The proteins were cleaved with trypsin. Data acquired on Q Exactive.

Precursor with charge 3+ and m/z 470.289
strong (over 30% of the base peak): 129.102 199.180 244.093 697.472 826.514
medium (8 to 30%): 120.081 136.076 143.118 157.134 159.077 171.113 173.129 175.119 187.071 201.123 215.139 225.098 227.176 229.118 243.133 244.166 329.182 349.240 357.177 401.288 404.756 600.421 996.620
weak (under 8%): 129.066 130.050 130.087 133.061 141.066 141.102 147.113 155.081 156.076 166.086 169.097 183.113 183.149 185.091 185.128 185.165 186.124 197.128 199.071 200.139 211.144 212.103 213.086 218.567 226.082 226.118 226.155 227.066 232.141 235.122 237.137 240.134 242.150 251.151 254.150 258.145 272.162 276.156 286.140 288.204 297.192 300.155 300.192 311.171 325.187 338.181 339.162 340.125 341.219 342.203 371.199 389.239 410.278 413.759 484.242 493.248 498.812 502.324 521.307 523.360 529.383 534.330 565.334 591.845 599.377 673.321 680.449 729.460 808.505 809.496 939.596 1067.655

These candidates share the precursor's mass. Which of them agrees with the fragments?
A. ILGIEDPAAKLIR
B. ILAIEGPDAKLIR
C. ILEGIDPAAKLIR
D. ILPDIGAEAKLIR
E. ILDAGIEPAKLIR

E
Matched ions (b and y): 7 for A, 7 for B, 9 for C, 8 for D and 17 for E.

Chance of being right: 99%
Identified fragments:
y1 175.119
y2 288.204
y3 401.288
y4 529.383
y5 600.421
y6 697.472
y6^2 349.240
y7 826.514
y7^2 413.759
y8 939.596
y9 996.620
y9^2 498.812
y10 1067.655
y10^2 534.330
y11^2 591.845
b2 227.176
b3 342.203
y6-NH3 680.449
y7-H2O 808.505
y7-NH3 809.496
y7-H2O^2 404.756
b6-H2O 565.334
a2 199.180
int. AGI 242.150
int. DAG 244.093
int. PAK 297.192
int. LDA 300.155
int. LDAG 357.177
int. PAKL 410.278
int. PAKLI 523.360